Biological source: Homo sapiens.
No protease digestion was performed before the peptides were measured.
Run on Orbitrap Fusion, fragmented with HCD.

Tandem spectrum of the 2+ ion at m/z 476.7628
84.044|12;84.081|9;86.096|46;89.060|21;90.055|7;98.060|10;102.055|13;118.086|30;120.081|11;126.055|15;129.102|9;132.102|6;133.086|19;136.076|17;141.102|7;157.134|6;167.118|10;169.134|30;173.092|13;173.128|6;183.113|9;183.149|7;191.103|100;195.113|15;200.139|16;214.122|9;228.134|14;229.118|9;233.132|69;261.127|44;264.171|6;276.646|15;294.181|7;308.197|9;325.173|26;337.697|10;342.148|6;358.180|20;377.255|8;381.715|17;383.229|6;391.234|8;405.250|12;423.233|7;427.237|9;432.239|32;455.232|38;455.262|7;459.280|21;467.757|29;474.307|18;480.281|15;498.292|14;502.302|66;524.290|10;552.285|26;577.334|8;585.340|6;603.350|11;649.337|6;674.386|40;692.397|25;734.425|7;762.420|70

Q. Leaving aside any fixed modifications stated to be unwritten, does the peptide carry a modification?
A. Yes, it is modified: oxidation on M1.

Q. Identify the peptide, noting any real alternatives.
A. M[Oxidation]LPPPPLTA
Match confidence: high
Competing matches: none in contention

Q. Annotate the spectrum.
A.
ion	m/z
y1+	90.06
y2+	191.10
y5+	498.29
y7+	692.40
b2+	261.13
b3+	358.18
b4+	455.23
b5+	552.29
b6+	649.34
b7+	762.42
y2-H2O+	173.09
y4-H2O+	383.23
y5-H2O+	480.28
y6-H2O+	577.33
y7-H2O+	674.39
b3-CH4SO+	294.18
b4-CH4SO+	391.23
b6-CH4SO+	585.34
a2+	233.13
a4+	427.24
a5+	524.29
a7+	734.43
parent-H2O++	467.76
internal PP-CO	167.12
internal PP	195.11
internal LPP	308.20
internal LPPP	405.25
internal PPPPL	502.30
internal PPPPLT	603.35
imm. L/I	86.10

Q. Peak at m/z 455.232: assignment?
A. What appears at m/z 455.232 is b4+, namely the first 4 residues (MLPP), charge 1+.

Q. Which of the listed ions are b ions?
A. b2, b3, b4, b5, b6 and b7.

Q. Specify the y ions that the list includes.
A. y1, y2, y5 and y7.

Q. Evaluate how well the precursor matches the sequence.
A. From the calculated m/z, 476.7622, an error of +1.2 ppm follows.